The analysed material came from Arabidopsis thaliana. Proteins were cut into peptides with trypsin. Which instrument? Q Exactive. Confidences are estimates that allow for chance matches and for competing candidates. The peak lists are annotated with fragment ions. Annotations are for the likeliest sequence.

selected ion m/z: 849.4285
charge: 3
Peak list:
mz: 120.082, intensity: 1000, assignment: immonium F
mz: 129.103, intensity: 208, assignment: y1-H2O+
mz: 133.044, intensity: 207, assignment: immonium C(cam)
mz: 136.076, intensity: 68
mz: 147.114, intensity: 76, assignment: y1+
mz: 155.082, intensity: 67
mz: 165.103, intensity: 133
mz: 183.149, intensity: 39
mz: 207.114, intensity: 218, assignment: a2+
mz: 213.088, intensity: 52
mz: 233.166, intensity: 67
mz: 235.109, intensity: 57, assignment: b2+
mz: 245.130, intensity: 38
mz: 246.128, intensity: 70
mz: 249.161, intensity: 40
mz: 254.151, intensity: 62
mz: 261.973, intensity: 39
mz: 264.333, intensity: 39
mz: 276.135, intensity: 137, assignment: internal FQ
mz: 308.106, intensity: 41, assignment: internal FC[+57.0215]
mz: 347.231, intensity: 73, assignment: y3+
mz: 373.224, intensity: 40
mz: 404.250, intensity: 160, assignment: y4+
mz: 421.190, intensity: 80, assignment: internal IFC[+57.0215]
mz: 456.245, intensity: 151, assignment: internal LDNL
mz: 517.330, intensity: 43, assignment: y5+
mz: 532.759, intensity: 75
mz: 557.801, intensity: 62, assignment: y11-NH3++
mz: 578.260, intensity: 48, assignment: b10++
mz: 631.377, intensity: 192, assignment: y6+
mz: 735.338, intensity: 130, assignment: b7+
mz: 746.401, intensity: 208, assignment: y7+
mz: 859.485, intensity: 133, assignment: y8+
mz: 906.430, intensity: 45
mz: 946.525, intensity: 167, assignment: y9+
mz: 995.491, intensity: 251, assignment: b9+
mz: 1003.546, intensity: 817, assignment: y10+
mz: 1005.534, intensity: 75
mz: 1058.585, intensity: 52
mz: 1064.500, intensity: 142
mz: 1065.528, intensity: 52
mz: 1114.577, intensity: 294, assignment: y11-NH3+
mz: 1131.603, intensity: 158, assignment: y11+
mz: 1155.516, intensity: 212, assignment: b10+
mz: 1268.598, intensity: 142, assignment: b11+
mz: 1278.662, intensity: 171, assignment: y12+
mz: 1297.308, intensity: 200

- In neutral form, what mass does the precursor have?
  Neutral mass = 3 × (m/z − 1.00728) = 2545.264 Da.

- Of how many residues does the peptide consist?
  23 residues long.

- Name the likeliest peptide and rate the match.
  SFGAKDEIFC[+57.0215]LFQGSLDNLGSLK (prob. 99%)

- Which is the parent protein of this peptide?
  (thale cress) hypothetical protein (At5g19140, A0A178UAU4), residues 69 to 91 (not unique: other genes encoding it, 1).

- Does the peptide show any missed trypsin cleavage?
  Missed sites: 1, after K5.

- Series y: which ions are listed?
  y1, y3, y4, y5, y6, y7, y8, y9, y10, y11 and y12.